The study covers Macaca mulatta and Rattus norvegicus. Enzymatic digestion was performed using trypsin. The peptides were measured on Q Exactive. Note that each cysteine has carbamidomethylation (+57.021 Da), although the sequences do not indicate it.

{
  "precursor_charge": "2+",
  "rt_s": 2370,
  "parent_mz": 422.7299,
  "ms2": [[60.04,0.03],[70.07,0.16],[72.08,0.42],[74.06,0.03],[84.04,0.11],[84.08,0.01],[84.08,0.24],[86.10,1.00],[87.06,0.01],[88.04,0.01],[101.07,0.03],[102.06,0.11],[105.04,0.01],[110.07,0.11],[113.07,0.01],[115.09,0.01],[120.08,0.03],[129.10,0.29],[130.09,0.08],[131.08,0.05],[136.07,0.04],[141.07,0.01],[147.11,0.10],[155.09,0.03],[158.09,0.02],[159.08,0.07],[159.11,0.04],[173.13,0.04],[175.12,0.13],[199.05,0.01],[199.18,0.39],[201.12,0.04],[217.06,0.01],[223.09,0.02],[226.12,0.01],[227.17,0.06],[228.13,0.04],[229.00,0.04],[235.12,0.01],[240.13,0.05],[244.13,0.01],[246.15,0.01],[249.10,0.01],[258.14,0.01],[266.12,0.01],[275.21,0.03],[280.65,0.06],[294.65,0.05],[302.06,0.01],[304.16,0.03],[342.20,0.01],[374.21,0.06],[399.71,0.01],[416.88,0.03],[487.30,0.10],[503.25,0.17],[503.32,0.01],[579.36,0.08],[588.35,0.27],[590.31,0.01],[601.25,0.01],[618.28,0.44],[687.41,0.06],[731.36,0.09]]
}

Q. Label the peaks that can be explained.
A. 86.10 = immonium L/I | 618.28 = y5 | 199.18 = a2 | 503.25 = y4 | 175.12 = y1 | 102.06 = immonium E | 84.04 = immonium E-18 | 731.36 = y6 | 227.17 = b2 | 101.07 = immonium Q | 304.16 = y2 | 158.09 = y1-17 | 342.20 = b3 | 88.04 = immonium D | 601.25 = y5-17

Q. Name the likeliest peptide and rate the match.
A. LLDAQER (confidence 95%)

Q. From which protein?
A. Ras GTPase-activating protein SynGAP (SYNGAP1, I2CYX4, Macaca mulatta), residues 1291 to 1297 (other genes whose proteins hold it: 1).

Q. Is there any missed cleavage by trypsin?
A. Count: 0.